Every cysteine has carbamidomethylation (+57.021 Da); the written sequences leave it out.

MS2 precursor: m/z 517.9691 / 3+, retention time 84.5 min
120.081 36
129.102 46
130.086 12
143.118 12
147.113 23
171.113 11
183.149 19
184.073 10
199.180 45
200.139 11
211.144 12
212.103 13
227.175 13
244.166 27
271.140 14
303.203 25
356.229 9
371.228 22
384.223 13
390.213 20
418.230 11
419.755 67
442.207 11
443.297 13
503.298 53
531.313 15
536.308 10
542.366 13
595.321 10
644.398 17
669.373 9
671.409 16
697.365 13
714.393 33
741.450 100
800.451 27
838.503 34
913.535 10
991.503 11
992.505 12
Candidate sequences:
- FK[+114.0429]LPNPPLLDGVK, probability 99%
Monoisotopic mass: 1550.8821 Da
Precursor mass error: +2.2 ppm
Share of listed intensity explained: 74%
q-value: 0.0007
Neutral mass: 1550.885 Da
Stretches of unproven order: F1-K2, P4-N5, G11-V12
Peak labels: 741.450: y7, 419.755: y8 2+, 503.298: b3, 129.102: y1-H2O, 199.180: int. LL-CO, 120.081: immonium F, 838.503: y8, 714.393: b5, 303.203: y3, 147.113: y1, 371.228: y7 2+, 390.213: b2, 183.149: int. LP-CO, 644.398: y6, 531.313: y5, 697.365: b5-NH3, 227.175: int. LL, 212.103: int. PN, 211.144: int. LP, 130.086: y1-NH3, 418.230: y4, 536.308: int. PPLLD, 356.229: int. K[+114.0429]L

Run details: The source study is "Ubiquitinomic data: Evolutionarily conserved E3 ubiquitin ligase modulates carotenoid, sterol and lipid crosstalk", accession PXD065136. The origin of the sample is Phaffia rhodozyma. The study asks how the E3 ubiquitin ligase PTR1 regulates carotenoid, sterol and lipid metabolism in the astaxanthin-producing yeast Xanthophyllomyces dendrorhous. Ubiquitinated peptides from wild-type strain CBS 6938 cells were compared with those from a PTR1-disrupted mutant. Sample details: strain: CBS 6938; genotype: wild type; material: cells; time: 12 h culture; extract: K-ε-GG ubiquitin remnant peptide enrichment. For digestion, trypsin was used. Data were collected with HCD fragmentation on Q Exactive HF-X.